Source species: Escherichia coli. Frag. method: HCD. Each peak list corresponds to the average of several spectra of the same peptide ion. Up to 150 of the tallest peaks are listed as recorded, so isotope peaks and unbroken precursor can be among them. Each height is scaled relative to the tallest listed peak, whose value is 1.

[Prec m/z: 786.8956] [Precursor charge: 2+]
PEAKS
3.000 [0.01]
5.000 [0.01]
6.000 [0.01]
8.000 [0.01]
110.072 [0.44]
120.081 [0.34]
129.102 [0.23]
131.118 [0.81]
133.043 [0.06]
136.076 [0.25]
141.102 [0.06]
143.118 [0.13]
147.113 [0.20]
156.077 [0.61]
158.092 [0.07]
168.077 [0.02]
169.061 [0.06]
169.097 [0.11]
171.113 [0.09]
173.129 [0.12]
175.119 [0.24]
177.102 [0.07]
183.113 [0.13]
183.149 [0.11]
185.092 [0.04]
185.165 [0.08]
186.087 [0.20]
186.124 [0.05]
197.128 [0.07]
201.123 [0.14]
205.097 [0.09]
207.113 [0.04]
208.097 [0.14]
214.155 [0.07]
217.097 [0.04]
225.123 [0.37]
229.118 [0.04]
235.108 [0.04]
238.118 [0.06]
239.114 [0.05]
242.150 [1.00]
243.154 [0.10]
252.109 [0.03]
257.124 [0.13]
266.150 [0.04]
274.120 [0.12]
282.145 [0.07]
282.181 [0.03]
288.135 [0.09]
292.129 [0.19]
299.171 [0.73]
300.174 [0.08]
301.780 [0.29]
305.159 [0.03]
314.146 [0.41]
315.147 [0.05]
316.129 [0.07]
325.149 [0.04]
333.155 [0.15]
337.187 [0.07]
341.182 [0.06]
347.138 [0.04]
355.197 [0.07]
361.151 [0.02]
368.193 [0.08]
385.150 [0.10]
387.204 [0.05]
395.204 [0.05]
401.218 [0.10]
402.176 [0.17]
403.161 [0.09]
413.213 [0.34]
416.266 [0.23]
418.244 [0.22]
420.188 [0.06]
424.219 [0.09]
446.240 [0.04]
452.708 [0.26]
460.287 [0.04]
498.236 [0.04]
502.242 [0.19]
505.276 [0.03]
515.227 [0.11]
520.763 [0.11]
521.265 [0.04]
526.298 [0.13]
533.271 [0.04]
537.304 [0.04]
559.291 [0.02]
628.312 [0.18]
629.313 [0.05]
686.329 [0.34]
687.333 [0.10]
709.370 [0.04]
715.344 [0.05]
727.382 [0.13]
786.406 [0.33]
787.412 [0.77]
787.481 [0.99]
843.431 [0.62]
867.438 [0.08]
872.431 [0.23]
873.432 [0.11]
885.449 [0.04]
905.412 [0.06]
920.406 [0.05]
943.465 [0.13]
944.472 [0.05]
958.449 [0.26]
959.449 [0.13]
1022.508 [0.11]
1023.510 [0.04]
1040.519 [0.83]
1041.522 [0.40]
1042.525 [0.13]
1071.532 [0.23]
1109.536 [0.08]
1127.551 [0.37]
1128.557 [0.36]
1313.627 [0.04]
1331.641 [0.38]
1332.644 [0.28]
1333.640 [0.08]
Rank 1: LQGFSPASVC(cam)IVGTH, probability 99%
Chemical formula: C69H109N19O21S
Theoretical neutral mass: 1571.7766 Da
Matched intensity: 56%
Taxon: Escherichia coli
Annotated peaks:
mz,ion
242.15,b2
1040.52,y10
299.17,b3
156.08,y1
110.07,immonium H
314.15,y3
1041.52,y10 iso1
1331.64,y13
225.12,b2-NH3
1127.55,y11
1128.56,y11 iso1
686.33,y6
120.08,immonium F
413.21,y4
1332.64,y13 iso1
872.43,y8
418.24,a4
186.09,int QG
292.13,int GFS
628.31,int PASVC(cam)I
333.16,int QGF
257.12,y2
526.30,y5
1042.53,y10 iso2
943.47,y9
274.12,int C(cam)I
1022.51,y10-H2O
515.23,int PASVC(cam)
520.76,y10(2+)
169.10,int PA
873.43,y8 iso1
243.15,b2 iso1
687.33,y6 iso1
205.10,int GF
300.17,b3 iso1
1333.64,y13 iso2
1109.54,y11-H2O
282.15,b3-NH3
355.20,int PASV
158.09,int QG-CO
214.16,a2
177.10,int GF-CO
141.10,int PA-CO
133.04,immonium C(cam)
420.19,int QGFS
239.11,y2-H2O
315.15,y3 iso1
629.31,int PASVC(cam)I iso1
395.20,y4-H2O
944.47,y9 iso1
347.14,int SVC(cam)
521.27,y10(2+) iso1
185.09,int SP
207.11,int FS-CO
1023.51,y10-H2O iso1
446.24,b4
1313.63,y13-H2O
235.11,int FS
217.10,int FS-H2O
533.27,b5
505.28,a5